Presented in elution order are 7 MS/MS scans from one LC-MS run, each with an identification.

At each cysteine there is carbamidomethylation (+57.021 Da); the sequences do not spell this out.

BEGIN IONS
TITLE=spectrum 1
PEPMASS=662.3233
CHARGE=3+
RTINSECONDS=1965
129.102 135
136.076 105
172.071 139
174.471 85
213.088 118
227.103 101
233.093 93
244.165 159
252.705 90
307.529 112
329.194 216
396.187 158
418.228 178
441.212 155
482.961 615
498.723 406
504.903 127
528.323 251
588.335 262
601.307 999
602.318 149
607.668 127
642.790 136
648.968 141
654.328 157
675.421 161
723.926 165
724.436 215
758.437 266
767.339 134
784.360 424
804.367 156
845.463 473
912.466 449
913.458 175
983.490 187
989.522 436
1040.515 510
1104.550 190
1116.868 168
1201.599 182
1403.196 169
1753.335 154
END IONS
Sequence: HKSQTDSPDGSSGLGISSPK
Confidence: 0.90
Annotated peaks:
  244.165 y2
  418.228 y4
  588.335 y6
  758.437 y8
  845.463 y9
  989.522 y11
  1104.550 y12
  1201.599 y13
  601.307 y13^2
  784.360 b7
  441.212 b8^2
  498.723 b9^2
  129.102 y1-H2O
  767.339 b7-NH3
  213.088 internal-PD

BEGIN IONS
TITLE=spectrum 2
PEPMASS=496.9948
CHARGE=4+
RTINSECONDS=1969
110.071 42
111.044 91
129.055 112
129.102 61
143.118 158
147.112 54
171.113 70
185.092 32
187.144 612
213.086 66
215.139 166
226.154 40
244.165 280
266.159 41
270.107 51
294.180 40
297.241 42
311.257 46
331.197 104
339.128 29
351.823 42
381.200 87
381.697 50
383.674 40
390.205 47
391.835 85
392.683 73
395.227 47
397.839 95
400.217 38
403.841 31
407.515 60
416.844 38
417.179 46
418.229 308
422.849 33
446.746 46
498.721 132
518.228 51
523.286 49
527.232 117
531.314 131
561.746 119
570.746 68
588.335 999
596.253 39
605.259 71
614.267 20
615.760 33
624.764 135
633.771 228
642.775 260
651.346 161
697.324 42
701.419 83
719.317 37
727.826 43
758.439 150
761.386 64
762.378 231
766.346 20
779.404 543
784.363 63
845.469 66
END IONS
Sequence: HKSQTDSPDGSSGLGISSPK
Confidence: 0.99
Annotated peaks:
  147.112 y1
  244.165 y2
  331.197 y3
  418.229 y4
  531.314 y5
  588.335 y6
  701.419 y7
  758.439 y8
  845.469 y9
  266.159 b2
  697.324 b6
  784.363 b7
  392.683 b7^2
  498.721 b9^2
  527.232 b10^2
  351.823 b10^3
  570.746 b11^2
  614.267 b12^2
  642.775 b13^2
  727.826 b15^2
  129.102 y1-H2O
  226.154 y2-H2O
  400.217 y4-H2O
  766.346 b7-H2O
  383.674 b7-H2O^2
  518.228 b10-H2O^2
  561.746 b11-H2O^2
  605.259 b12-H2O^2
  633.771 b13-H2O^2
  719.317 b15-NH3^2
  143.118 internal-GL-CO
  171.113 internal-GL
  185.092 internal-SP
  213.086 internal-PD
  270.107 internal-PDG
  110.071 immonium H

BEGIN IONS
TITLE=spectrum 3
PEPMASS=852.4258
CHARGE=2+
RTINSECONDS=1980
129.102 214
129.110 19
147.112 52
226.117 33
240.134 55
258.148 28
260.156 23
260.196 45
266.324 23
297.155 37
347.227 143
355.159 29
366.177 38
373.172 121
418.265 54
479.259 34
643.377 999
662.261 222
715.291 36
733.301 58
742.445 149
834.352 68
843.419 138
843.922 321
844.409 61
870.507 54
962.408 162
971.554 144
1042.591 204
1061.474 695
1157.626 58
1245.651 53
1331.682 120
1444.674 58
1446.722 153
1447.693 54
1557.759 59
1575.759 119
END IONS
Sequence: KEDSSDATQVPQASLK
Confidence: 0.99
Annotated peaks:
  147.112 y1
  260.196 y2
  347.227 y3
  418.265 y4
  643.377 y6
  742.445 y7
  870.507 y8
  971.554 y9
  1042.591 y10
  1157.626 y11
  1331.682 y13
  1446.722 y14
  1575.759 y15
  258.148 b2
  373.172 b3
  662.261 b6
  733.301 b7
  834.352 b8
  962.408 b9
  1061.474 b10
  1444.674 b14
  1557.759 b15
  129.102 y1-H2O
  240.134 b2-H2O
  355.159 b3-H2O
  715.291 b7-H2O
  843.419 precursor-H2O^2
  843.922 precursor-NH3^2
  226.117 internal-PQ
  297.155 internal-PQA

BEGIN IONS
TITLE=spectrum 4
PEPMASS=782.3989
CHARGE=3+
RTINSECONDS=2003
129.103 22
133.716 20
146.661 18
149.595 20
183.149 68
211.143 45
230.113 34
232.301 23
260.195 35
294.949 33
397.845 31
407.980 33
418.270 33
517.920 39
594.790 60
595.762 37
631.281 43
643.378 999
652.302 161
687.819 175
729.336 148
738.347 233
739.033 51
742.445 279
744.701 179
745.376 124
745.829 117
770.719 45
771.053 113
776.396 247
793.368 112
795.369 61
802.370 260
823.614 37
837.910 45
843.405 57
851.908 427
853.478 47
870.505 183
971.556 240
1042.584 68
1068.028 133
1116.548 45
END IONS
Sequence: LPSESKKEDSSDATQVPQASLK
Confidence: 0.90
Annotated peaks:
  260.195 y2
  418.270 y4
  643.378 y6
  742.445 y7
  870.505 y8
  971.556 y9
  1042.584 y10
  1068.028 y20^2
  1116.548 y21^2
  744.701 y21^3
  211.143 b2
  594.790 b11^2
  652.302 b12^2
  687.819 b13^2
  738.347 b14^2
  802.370 b15^2
  851.908 b16^2
  129.103 y1-H2O
  853.478 y8-NH3
  729.336 b14-H2O^2
  793.368 b15-H2O^2
  843.405 b16-NH3^2
  183.149 a2
  776.396 precursor-H2O^3
  230.113 internal-TQ

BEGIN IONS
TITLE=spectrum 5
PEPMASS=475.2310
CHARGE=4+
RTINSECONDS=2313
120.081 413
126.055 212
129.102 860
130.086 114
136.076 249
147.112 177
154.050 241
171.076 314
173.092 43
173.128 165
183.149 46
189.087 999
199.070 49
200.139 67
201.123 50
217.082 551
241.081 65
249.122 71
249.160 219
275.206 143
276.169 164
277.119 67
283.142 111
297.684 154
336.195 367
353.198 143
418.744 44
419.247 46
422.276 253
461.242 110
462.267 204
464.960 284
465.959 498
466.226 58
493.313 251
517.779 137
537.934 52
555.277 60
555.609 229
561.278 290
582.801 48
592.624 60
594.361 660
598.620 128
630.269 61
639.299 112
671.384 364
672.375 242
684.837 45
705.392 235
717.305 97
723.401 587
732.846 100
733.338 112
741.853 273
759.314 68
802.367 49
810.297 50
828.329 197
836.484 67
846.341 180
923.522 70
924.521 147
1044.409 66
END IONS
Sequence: SEAKDGEEESLQ[Deamidated]TAFKK
Confidence: 0.99
Annotated peaks:
  147.112 y1
  275.206 y2
  422.276 y3
  493.313 y4
  594.361 y5
  297.684 y5^2
  723.401 y6
  836.484 y7
  418.744 y7^2
  923.522 y8
  462.267 y8^2
  741.853 y13^2
  561.278 y15^3
  217.082 b2
  717.305 b7
  846.341 b8
  129.102 y1-H2O
  130.086 y1-NH3
  705.392 y6-H2O
  353.198 y6-H2O^2
  517.779 y9-H2O^2
  582.801 y10-NH3^2
  732.846 y13-H2O^2
  733.338 y13-NH3^2
  199.070 b2-H2O
  828.329 b8-H2O
  1044.409 b10-H2O
  189.087 a2
  173.092 internal-TA
  173.128 internal-SL-CO
  200.139 internal-AK
  201.123 internal-SL
  276.169 internal-FK
  120.081 immonium F
  419.247 y7^2 iso1

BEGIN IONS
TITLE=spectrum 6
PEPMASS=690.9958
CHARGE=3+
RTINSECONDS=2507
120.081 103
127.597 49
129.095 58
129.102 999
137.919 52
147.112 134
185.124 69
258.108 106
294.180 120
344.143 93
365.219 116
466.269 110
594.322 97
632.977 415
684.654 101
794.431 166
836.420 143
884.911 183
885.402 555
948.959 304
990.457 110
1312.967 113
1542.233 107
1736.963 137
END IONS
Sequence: [Carbamyl]-MKSEAKDGEEESLQTAFK
Confidence: 0.90
Annotated peaks:
  147.112 y1
  294.180 y2
  365.219 y3
  466.269 y4
  594.322 y5
  794.431 y7
  884.911 y16^2
  948.959 y17^2
  632.977 y17^3
  129.102 y1-H2O
  120.081 immonium F

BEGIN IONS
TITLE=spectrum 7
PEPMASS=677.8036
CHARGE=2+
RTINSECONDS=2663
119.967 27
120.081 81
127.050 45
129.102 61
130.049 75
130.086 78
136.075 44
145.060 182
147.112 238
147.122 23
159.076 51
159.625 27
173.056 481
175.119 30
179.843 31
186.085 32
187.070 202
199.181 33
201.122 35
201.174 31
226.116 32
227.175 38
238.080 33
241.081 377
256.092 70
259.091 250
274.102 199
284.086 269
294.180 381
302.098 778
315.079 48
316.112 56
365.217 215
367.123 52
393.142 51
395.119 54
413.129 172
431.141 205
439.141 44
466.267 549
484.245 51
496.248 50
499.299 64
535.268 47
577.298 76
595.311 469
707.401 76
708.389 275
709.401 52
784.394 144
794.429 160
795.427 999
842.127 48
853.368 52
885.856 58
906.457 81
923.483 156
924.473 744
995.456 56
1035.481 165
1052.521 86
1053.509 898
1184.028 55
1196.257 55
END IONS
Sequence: DGEEESLQ[Deamidated]TAFK
Confidence: 0.99
Annotated peaks:
  147.112 y1
  294.180 y2
  365.217 y3
  466.267 y4
  595.311 y5
  708.389 y6
  795.427 y7
  924.473 y8
  1053.509 y9
  173.056 b2
  302.098 b3
  431.141 b4
  129.102 y1-H2O
  130.086 y1-NH3
  577.298 y5-H2O
  906.457 y8-H2O
  1035.481 y9-H2O
  284.086 b3-H2O
  413.129 b4-H2O
  145.060 a2
  274.102 a3
  159.076 internal-GE-CO
  187.070 internal-GE
  201.122 internal-SL
  241.081 internal-EE-H2O
  259.091 internal-EE
  316.112 internal-GEE
  120.081 immonium F

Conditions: Sample source (organism): Homo sapiens. The peptides result from digestion with trypsin. Fragmentation used: HCD.